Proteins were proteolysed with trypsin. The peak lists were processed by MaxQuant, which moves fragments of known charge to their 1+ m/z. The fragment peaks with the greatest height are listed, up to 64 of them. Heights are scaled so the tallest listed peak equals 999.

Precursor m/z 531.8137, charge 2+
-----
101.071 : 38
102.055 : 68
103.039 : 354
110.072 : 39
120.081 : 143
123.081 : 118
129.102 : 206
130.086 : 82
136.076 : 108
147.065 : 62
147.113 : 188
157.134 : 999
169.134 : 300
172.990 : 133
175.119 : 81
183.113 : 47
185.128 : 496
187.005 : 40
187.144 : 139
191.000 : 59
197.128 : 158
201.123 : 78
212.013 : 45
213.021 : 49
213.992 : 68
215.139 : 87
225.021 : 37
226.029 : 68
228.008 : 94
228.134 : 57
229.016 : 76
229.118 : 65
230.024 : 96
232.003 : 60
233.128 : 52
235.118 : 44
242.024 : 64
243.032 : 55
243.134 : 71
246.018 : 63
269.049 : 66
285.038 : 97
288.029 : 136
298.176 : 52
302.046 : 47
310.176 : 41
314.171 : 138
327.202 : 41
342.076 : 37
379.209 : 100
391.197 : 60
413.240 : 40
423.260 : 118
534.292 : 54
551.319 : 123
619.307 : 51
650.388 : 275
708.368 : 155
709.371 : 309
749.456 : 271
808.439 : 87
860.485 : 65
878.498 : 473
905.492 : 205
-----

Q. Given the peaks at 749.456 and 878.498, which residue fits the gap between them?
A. The peaks are 129.042 apart, matching glutamate (E) with residue mass 129.043.

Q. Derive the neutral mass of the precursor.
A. Mass (neutral) 1061.613 Da, computed as (m/z − 1.00728) × 2.

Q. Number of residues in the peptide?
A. It has 9 residues.

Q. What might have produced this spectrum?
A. {"ALEVVQYIK": "99%"}

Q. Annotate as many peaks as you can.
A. 101.07 -> imm. Q | 102.06 -> imm. E | 129.10 -> y1-H2O | 130.09 -> y1-NH3 | 136.08 -> imm. Y | 147.11 -> y1 | 157.13 -> a2 | 185.13 -> b2 | 201.12 -> int(EV-CO) | 215.14 -> int(LE-CO) | 228.13 -> int(VQ) | 229.12 -> int(EV) | 243.13 -> int(LE) | 314.17 -> b3 | 327.20 -> int(VVQ) | 391.20 -> int(VQY) | 413.24 -> b4 | 423.26 -> y3 | 534.29 -> y4-NH3 | 551.32 -> y4 | 650.39 -> y5 | 749.46 -> y6 | 860.49 -> y7-H2O | 878.50 -> y7